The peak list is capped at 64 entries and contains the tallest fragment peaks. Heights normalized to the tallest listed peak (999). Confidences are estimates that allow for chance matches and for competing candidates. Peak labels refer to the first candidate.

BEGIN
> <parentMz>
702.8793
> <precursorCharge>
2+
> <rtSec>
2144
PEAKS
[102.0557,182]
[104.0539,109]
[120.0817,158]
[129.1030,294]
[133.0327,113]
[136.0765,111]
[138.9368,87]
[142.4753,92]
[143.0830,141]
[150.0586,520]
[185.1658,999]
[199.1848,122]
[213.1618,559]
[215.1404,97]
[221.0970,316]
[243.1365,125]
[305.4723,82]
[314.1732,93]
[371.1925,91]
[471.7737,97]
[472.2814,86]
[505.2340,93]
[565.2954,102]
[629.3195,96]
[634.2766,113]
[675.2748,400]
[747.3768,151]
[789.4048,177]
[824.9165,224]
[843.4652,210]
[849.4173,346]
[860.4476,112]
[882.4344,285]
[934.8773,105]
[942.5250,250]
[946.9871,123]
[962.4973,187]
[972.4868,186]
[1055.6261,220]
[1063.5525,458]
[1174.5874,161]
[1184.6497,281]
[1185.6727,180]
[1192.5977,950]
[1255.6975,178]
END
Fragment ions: 150.0586 -> y1+, 221.0970 -> y2+, 849.4173 -> y7+, 962.4973 -> y8+, 1063.5525 -> y9+, 1192.5977 -> y10+, 213.1618 -> b2+, 942.5250 -> b8+, 471.7737 -> b8++, 1055.6261 -> b9+, 1184.6497 -> b10+, 1255.6975 -> b11+, 1174.5874 -> y10-H2O+, 185.1658 -> a2+, 215.1404 -> internal-TI, 243.1365 -> internal-IE, 314.1732 -> internal-IEA, 102.0557 -> imm E, 104.0539 -> imm M
Rank 1: VIETITREIEAM
ID confidence: 99%
Modifications: none; Molecular formula: C60H105N15O21S; Calculated mass: 1403.7330 Da; Share of listed intensity explained: 61%; From protein: N-methylhydantoinase A/oxoprolinase/acetone carboxylase, beta subunit (SAMN02745219_00450, A0A1M6BMS4); Termini: one end was not made by the enzyme; Order not fixed by the main ion series: V1-I2, T6-E8

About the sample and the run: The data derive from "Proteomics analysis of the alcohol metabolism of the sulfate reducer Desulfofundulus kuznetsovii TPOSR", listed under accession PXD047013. The origin of the sample is Desulfofundulus sp. TPOSR. Recorded for this sample: strain: TPOSR (DSM 110707); genome: GCF_011393055.1; material: cells; time: mid-exponential phase. Proteins were subjected to digestion with trypsin. The mass spectrometer used was Orbitrap Exploris 480, with HCD as the fragmentation method.